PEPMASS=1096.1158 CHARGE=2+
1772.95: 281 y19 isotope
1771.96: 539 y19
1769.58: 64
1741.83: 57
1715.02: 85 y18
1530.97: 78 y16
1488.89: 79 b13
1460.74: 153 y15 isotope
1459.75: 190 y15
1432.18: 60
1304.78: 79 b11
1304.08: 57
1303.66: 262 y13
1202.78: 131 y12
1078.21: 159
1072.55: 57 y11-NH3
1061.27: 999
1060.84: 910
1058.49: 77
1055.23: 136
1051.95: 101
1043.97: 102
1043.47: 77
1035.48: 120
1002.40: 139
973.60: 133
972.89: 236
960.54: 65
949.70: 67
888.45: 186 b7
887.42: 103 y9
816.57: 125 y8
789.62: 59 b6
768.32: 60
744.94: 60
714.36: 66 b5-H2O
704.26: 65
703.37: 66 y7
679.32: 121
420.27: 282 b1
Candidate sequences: {"[TMTpro]-DGPSAGVTLTTALASLLSGR": "99%"}
Modifications: a TMTpro tag on the N-terminus
Molecular formula: C88[13C]7H164N24[15N]2O32
Error: -0.5 ppm
Explained intensity: 42%
Backbone bonds with an ion: 10 of 19
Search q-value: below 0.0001
Protein: Lon protease (lon, A0A291QFG1)
Residues: 697-716
Taxon: Streptomyces formicae
Measured neutral mass: 2190.217 Da
Order taken from the database: P3-S4, L9-T11, A14-R20

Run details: The sample was prepared from Streptomyces formicae. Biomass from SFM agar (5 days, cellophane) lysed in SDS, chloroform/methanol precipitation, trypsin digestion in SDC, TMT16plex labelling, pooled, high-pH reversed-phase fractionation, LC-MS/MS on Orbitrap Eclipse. Digestion was done with trypsin. MS/MS on Orbitrap Eclipse, fragmentation by CID. Fragment masses are of low resolution, good to about 0.5 m/z.